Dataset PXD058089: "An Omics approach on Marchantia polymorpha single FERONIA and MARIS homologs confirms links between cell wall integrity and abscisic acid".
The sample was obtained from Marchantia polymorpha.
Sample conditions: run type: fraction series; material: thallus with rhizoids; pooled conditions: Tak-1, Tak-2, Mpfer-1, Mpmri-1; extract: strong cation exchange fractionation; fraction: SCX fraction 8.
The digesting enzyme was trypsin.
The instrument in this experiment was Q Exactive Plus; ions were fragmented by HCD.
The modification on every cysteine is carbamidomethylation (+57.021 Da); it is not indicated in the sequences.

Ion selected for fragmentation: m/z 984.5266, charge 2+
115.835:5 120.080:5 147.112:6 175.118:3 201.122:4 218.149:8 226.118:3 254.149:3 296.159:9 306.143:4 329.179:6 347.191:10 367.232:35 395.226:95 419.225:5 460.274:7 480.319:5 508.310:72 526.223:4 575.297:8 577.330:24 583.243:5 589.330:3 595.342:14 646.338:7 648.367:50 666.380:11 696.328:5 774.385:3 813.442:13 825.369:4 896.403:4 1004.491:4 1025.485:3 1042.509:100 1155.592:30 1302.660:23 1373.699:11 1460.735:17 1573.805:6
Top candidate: (-17.03)-QIAVLSAFLGPNQADIEAK
Certainty: secure, 99%
Elemental formula: C89H142N22O28
Precursor mass error: +1.1 ppm
Backbone bonds with an ion: 13 of 18
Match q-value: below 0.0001
Annotation:
147.11 → y1
218.15 → y2
347.19 → y3
460.27 → y4
575.30 → y5
646.34 → y6
1042.51 → y10
1155.59 → y11
1302.66 → y12
1373.70 → y13
1460.74 → y14
1573.81 → y15
296.16 → b3
395.23 → b4
508.31 → b5
595.34 → b6
666.38 → b7
813.44 → b8
201.12 → y2-NH3
329.18 → y3-H2O
1025.49 → y10-NH3
577.33 → b6-H2O
648.37 → b7-H2O
367.23 → a4
306.14 → int(SAF)
419.23 → int(LSAF)
526.22 → int(PNQAD)
120.08 → imm. F